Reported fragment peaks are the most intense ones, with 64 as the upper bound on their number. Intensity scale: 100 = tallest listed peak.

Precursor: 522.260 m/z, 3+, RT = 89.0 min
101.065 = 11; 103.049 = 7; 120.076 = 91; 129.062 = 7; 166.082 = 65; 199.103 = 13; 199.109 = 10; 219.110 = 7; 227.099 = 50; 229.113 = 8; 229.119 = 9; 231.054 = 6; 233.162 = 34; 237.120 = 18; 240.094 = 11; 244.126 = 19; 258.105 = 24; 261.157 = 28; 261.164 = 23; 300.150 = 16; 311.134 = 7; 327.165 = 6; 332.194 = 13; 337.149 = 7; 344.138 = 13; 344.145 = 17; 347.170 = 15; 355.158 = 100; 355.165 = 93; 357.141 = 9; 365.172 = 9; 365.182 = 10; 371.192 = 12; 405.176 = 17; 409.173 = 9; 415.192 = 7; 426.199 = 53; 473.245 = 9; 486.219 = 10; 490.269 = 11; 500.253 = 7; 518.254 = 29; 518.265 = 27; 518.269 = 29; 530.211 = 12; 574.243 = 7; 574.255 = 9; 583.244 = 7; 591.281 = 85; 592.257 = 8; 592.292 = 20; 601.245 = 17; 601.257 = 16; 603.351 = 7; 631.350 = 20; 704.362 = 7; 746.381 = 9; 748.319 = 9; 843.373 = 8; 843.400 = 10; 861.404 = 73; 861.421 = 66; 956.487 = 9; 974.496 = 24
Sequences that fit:
1. IFAGELDDLPEQAF | 99%
Calculated monoisotopic mass: 1563.7457 Da
Backbone bonds with an ion: 9 of 13
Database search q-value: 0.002
From protein: ATP synthase subunit beta, chloroplastic (atpB, P06541)
Species: Chlamydomonas reinhardtii
Order not fixed by the main ion series: I1-F2, G4-E5, P10-E11, A13-F14
Ion assignments:
233.162 a2
237.120 y2
261.157 b2
332.194 b3
344.145 internal LDD
355.165 internal PEQ
365.182 y3
371.192 internal AGEL
405.176 internal FAGE
426.199 internal PEQA
490.269 a5
500.253 b5-18
518.265 b5
574.255 y5-17
591.281 y5
603.351 a6
631.350 b6
704.362 y6
746.381 b7
843.400 b8-18
861.404 b8
956.487 b9-18
974.496 b9

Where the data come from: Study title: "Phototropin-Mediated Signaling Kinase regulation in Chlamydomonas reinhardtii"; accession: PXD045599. Species sampled: Chlamydomonas reinhardtii. Digest: trypsin. The instrument in this experiment was TripleTOF 5600.